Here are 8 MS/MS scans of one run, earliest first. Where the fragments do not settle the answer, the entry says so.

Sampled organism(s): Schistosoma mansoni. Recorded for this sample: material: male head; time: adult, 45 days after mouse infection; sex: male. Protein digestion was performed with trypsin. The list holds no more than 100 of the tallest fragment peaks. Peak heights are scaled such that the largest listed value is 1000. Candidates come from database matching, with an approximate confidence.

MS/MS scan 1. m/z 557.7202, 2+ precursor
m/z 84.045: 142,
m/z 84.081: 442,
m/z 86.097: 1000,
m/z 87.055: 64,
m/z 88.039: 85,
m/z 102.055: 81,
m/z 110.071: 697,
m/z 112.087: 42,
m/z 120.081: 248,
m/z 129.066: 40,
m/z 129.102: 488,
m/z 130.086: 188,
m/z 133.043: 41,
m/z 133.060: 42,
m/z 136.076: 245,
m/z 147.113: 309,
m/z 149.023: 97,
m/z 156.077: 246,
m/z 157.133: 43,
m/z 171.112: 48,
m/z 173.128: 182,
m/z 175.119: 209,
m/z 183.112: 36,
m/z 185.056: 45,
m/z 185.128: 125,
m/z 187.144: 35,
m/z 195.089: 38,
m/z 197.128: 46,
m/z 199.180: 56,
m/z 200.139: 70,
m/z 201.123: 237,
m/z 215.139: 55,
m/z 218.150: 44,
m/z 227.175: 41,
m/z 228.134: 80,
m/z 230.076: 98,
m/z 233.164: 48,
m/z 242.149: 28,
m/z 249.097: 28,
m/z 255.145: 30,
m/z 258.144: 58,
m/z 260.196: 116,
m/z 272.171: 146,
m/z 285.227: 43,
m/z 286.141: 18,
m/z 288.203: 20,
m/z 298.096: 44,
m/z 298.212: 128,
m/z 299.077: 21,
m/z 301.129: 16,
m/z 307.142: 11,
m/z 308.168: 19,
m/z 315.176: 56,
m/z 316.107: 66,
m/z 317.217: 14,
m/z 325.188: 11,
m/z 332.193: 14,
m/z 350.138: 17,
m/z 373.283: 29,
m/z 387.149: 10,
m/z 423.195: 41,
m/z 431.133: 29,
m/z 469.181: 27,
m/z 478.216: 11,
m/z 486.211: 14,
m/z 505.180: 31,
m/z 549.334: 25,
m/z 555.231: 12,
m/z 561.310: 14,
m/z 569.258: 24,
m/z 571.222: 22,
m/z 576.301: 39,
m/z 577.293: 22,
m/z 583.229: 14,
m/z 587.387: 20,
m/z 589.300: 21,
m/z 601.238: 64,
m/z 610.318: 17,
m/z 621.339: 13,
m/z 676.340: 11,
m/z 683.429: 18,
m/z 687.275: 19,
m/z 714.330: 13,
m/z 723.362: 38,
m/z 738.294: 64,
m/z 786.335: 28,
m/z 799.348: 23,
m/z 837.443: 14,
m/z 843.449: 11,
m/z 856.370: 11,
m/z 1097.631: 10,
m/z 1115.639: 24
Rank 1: DNFHGIDC[Carbamidomethyl]H
Confidence: 85%
Alternative assignments: other (confidence 15%)
Error: -3.5 ppm; Specificity: one end was not made by the enzyme; Residues the ladder does not order: D1-N2
Ions assigned:
86.097,Imm-L/I
87.055,Imm-N
88.039,a1
110.071,Imm-H
120.081,Imm-F
133.043,Imm-C(cam)
156.077,y1
230.076,b2
249.097,b4-NH3++
286.141,int GID
298.096,y2-H2O
301.129,y5++
316.107,y2
423.195,int HGID
431.133,y3
571.222,b5
583.229,y5-H2O
601.238,y5
738.294,y6
799.348,b7

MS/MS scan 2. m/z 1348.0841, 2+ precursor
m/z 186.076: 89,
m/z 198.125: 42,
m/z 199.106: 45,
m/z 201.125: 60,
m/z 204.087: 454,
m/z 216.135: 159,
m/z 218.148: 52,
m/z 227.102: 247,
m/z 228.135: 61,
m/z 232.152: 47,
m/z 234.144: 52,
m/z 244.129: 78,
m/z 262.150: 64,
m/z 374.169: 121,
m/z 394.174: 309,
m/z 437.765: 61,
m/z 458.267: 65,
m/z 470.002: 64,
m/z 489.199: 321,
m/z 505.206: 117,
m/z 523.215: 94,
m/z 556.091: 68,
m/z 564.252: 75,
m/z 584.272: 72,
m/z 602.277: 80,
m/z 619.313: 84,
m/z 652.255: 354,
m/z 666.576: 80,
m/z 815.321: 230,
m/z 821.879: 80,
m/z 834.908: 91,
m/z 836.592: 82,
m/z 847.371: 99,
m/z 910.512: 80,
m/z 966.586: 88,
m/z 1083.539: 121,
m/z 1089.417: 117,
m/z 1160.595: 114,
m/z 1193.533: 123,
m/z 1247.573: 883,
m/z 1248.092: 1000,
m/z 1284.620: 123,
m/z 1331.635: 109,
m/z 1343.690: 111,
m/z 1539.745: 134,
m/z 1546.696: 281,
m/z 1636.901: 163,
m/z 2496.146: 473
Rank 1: LSKPEFDLC[Carbamidomethyl]VQEC[Carbamidomethyl]GSQYEEC[Carbamidomethyl]SK isolated at M+2
Confidence: 85%
Alternative assignments: other (confidence 15%)
Species: Schistosoma mansoni; Residues the ladder does not order: L1-S2, K3-Q16, S21-K22
Ions assigned:
201.125,b2
216.135,y2-H2O
234.144,y2
394.174,y3
505.206,y4-H2O
523.215,y4
652.255,y5
815.321,y6

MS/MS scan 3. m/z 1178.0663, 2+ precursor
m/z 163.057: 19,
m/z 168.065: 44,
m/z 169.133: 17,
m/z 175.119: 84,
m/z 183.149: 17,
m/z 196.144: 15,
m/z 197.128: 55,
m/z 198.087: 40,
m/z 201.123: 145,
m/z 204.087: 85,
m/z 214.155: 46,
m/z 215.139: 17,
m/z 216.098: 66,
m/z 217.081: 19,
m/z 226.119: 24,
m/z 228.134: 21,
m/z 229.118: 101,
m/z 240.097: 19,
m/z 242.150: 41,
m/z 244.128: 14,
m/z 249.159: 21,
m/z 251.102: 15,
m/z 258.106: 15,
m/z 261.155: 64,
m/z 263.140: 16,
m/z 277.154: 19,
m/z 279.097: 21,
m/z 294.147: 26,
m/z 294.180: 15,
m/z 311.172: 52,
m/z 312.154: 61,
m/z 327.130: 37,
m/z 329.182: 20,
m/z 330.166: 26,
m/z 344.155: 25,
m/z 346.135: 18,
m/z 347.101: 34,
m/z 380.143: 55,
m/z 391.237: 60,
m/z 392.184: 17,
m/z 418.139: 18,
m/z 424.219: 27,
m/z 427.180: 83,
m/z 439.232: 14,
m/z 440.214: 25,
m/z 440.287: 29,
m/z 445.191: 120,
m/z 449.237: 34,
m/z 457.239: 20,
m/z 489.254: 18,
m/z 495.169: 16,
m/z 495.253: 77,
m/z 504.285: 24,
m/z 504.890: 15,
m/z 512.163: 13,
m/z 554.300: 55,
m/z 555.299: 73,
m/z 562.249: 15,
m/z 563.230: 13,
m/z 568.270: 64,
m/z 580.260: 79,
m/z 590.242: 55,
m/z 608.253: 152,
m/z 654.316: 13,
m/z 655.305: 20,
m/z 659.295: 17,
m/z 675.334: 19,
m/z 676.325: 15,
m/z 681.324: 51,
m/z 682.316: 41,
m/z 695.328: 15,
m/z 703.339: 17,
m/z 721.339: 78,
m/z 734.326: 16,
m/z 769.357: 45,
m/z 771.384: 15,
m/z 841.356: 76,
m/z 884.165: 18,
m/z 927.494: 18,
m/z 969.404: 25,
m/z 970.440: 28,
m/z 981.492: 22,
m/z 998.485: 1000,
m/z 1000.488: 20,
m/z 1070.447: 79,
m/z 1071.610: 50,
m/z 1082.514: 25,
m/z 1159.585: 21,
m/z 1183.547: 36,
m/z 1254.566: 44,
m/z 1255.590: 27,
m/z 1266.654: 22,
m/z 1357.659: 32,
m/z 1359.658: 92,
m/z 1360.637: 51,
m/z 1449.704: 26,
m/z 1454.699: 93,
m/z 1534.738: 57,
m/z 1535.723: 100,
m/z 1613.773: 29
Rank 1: QLSQQSDLSLALTQC[Carbamidomethyl]GEAYNK isolated at M+1
Confidence: 99%
Species: Schistosoma mansoni; Residues the ladder does not order: Q1-L2, Q5-L8, S9-L10, G16-E17, N20-K21
Ions assigned:
214.155,a2
240.097,int GEA-H2O
242.150,b2
244.128,y2-NH3
258.106,int GEA
261.155,y2
311.172,b3-H2O
312.154,b3-NH3
329.182,b3
344.155,int SQQ
347.101,int C[Carbamidomethyl]GE
418.139,int C[Carbamidomethyl]GEA
424.219,y3
439.232,b4-H2O
440.214,b4-NH3
457.239,b4
495.253,y4
568.270,b5-NH3
654.316,b6-H2O
655.305,b6-NH3
675.334,y12-H2O++
681.324,y6
769.357,b7-H2O
841.356,y7
969.404,y8
970.440,b9-NH3
1070.447,y9
1183.547,y10
1254.566,y11
1266.654,b12-H2O
1454.699,y13

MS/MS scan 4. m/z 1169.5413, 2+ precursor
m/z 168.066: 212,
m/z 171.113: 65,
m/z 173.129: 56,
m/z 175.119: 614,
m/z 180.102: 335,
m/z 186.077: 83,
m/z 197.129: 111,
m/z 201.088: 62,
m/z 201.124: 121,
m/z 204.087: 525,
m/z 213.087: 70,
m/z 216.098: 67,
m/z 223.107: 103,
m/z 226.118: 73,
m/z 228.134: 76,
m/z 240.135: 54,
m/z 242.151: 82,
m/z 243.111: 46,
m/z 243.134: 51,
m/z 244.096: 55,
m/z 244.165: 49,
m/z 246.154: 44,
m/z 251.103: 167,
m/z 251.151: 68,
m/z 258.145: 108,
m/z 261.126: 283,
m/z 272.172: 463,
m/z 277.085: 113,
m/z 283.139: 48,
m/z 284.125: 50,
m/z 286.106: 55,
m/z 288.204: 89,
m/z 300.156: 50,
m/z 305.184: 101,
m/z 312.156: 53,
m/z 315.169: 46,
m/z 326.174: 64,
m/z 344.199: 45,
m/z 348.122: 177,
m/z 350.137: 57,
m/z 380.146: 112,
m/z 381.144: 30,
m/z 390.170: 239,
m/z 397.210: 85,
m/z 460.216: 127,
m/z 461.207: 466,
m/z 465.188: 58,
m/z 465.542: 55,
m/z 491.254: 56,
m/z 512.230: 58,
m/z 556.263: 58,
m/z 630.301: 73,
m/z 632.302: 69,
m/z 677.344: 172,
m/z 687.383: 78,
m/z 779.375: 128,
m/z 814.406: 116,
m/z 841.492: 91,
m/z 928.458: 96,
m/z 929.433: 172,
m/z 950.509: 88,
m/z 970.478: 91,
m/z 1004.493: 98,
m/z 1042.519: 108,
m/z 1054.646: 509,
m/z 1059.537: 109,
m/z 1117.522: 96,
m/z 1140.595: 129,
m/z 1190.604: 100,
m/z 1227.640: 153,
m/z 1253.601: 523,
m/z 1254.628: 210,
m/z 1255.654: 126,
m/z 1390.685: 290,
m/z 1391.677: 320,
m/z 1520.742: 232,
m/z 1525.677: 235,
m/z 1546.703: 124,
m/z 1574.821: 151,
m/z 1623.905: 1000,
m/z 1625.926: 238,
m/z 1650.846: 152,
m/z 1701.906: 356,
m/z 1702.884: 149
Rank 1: LM[Oxidation]EAIEDYESVLN[Deamidated]HDTGVSAK
Confidence: 80%
Alternative assignments: other (confidence 20%)
Ions assigned:
197.129,b2-CH4SO
201.124,y2-NH3
261.126,b2
305.184,y3
326.174,b3-CH4SO
390.170,b3
397.210,b4-CH4SO
461.207,b4
677.344,y7
814.406,y8
929.433,y9
1042.519,y10

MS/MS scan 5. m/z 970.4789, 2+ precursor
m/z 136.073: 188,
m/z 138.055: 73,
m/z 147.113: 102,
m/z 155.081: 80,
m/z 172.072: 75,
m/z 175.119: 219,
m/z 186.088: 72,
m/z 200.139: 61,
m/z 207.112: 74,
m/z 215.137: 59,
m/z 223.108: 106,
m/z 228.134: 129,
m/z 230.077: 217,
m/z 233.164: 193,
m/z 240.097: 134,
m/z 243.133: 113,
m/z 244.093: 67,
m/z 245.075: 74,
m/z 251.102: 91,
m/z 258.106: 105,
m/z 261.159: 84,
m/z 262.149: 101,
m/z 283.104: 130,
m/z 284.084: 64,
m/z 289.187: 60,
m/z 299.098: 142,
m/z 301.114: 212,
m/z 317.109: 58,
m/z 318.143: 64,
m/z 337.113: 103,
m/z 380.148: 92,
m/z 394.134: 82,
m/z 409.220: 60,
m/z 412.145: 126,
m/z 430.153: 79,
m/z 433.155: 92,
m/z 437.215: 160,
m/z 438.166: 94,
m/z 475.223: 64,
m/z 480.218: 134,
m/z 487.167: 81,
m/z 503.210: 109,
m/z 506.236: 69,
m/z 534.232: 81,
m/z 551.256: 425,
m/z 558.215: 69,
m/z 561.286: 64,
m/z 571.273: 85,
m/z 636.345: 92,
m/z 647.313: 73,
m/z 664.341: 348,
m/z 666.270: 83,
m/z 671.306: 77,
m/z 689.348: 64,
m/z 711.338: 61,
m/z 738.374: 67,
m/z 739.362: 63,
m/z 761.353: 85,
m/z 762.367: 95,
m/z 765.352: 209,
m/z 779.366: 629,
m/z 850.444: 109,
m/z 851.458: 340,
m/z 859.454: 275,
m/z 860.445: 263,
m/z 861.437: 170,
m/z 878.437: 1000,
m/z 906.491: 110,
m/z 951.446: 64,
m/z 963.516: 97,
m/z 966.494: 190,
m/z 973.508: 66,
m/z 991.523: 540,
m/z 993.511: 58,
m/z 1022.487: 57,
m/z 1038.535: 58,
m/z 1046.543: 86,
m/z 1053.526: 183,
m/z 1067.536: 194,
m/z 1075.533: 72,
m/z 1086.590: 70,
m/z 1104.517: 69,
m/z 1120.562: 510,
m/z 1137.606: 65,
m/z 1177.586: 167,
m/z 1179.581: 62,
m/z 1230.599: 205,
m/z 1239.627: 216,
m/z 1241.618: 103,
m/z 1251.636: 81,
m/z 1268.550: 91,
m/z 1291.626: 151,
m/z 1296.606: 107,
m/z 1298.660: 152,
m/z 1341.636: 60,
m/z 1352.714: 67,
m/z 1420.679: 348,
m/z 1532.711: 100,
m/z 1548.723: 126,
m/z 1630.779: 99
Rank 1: ELSSYERTN[Deamidated]VADALQSR
Confidence: 30%
Alternative assignments: ELSSYERTNVADALQSR isolated at M+1 (confidence 20%); other (confidence 50%)
Ions assigned (best match):
136.073,Imm-Y
175.119,y1
215.137,a2
243.133,b2
262.149,y2
475.223,b8-NH3++
689.348,y6
762.367,y13++
859.454,y8
1075.533,y10
1532.711,b14-H2O

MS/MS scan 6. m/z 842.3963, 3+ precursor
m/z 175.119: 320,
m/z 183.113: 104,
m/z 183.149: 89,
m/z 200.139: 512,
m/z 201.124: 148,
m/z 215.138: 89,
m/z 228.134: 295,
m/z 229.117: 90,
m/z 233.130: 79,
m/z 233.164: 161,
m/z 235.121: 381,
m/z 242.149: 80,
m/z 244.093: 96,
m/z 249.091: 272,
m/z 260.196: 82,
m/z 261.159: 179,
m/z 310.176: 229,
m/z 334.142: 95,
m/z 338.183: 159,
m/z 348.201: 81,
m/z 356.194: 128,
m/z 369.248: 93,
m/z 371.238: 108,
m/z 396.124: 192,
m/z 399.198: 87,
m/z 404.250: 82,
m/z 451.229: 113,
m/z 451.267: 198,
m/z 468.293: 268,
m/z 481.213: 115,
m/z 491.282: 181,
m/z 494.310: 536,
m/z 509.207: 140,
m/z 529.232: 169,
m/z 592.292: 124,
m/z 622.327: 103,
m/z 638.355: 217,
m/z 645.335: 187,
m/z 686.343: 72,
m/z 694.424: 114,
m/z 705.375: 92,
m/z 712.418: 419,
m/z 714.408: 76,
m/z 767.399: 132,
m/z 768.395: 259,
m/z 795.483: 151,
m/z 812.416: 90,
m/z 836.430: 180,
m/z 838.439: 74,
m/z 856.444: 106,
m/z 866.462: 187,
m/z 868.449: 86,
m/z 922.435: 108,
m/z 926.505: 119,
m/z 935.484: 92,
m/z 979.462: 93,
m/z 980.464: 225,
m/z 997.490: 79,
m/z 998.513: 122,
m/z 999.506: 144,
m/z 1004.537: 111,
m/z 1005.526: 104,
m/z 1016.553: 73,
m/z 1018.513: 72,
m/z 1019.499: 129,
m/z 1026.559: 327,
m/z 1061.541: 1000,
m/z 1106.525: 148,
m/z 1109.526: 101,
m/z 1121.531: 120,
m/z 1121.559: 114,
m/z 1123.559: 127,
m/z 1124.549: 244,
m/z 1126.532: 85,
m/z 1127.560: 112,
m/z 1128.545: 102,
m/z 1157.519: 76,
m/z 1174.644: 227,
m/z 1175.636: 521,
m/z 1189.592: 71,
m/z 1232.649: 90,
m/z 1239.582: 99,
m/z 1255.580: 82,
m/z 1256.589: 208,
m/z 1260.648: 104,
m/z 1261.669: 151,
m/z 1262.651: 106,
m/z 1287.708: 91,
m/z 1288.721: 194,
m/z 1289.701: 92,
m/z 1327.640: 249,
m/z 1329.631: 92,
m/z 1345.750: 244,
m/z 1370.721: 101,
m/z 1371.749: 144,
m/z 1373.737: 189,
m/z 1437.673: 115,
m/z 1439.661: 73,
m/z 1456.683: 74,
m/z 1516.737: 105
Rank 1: M[Oxidation]SVELMHNESYFNMTSLPHLK isolated at M+1
Confidence: 45%
Alternative assignments: MSVELM[Oxidation]HNESYFNMTSLPHLK isolated at M+1 (confidence 10%); other (confidence 45%)
Ions assigned (best match):
260.196,y2
334.142,b3
494.310,y4
694.424,y6
795.483,y7
926.505,y8

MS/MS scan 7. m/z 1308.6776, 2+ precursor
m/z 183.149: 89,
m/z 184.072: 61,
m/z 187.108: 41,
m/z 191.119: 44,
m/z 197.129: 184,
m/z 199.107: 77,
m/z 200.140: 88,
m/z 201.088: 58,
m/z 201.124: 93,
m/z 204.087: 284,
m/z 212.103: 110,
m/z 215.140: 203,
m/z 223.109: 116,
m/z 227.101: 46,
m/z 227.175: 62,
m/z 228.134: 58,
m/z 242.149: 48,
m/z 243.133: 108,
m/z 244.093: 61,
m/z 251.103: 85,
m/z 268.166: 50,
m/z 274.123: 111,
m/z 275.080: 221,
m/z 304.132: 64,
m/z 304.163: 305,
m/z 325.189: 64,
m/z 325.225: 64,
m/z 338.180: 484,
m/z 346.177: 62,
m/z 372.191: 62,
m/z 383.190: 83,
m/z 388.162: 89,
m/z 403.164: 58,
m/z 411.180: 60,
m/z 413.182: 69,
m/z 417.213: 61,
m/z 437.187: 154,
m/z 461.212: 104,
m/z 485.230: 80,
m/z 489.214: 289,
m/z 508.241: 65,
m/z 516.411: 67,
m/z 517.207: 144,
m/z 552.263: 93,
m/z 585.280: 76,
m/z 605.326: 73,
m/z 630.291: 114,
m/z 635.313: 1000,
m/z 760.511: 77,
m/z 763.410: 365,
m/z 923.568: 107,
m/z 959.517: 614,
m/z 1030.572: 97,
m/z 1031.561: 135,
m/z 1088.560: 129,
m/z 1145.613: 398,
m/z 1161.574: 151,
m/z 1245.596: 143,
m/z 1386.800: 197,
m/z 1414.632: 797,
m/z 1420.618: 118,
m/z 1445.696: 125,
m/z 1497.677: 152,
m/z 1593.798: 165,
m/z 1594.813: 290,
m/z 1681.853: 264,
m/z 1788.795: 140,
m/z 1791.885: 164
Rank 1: LEC[Carbamidomethyl]NLTNDGVLLLEAPVKPNNYK isolated at M+2
Confidence: 55%
Alternative assignments: LEC[Carbamidomethyl]NLTN[Deamidated]DGVLLLEAPVKPNNYK isolated at M+1 (confidence 35%)
Species: Schistosoma mansoni
Ions assigned (best match):
215.140,a2
243.133,b2
268.166,int APV
325.225,int PVK
388.162,int C[Carbamidomethyl]NL
403.164,b3
489.214,a4
517.207,b4
630.291,b5
635.313,y5
763.410,y6
1030.572,y9

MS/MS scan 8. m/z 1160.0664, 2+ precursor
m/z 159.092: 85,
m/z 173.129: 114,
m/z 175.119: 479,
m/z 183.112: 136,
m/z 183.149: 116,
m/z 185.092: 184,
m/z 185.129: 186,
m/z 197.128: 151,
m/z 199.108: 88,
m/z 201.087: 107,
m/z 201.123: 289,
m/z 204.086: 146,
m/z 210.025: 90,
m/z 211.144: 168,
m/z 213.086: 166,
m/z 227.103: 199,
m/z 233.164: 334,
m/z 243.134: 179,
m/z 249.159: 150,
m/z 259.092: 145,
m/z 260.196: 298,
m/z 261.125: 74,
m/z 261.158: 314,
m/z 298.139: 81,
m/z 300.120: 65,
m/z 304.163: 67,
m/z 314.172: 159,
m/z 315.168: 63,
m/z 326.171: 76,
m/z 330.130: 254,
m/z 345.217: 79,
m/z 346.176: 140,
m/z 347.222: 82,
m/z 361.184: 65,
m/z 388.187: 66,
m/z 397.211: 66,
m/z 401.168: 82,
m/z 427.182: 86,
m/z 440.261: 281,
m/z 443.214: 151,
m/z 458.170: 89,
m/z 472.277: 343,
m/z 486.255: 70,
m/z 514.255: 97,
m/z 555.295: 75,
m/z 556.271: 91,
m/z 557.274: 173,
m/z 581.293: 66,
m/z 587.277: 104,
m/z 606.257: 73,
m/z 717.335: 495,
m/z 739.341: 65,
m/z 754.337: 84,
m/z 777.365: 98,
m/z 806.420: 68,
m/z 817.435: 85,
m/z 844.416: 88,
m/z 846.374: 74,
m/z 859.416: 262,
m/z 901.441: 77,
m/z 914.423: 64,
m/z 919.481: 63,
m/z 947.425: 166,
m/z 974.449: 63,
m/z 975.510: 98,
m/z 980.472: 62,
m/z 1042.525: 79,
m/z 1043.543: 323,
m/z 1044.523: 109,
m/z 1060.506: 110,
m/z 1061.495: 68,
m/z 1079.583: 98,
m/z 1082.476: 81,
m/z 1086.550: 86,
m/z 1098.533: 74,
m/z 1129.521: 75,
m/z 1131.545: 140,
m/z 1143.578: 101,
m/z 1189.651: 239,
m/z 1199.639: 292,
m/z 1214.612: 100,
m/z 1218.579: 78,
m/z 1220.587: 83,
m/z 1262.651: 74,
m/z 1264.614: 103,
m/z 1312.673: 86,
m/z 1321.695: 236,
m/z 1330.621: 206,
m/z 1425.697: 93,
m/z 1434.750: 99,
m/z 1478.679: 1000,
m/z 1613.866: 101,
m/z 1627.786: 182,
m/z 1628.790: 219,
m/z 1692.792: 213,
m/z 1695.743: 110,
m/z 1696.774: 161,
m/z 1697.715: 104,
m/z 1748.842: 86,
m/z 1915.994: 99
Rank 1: AIEEAISYLDGNPQ[Deamidated]AEVEELK
Confidence: 80%
Alternative assignments: AIEEAISYLDGN[Deamidated]PQAEVEELK (confidence 5%); other (confidence 15%)
Species: Schistosoma mansoni
Ions assigned (best match):
185.129,b2
260.196,y2
314.172,b3
443.214,b4
486.255,a5
514.255,b5
817.435,y7
859.416,b8-H2O
1043.543,y9
1214.612,y11
1425.697,y13-NH3
1692.792,y15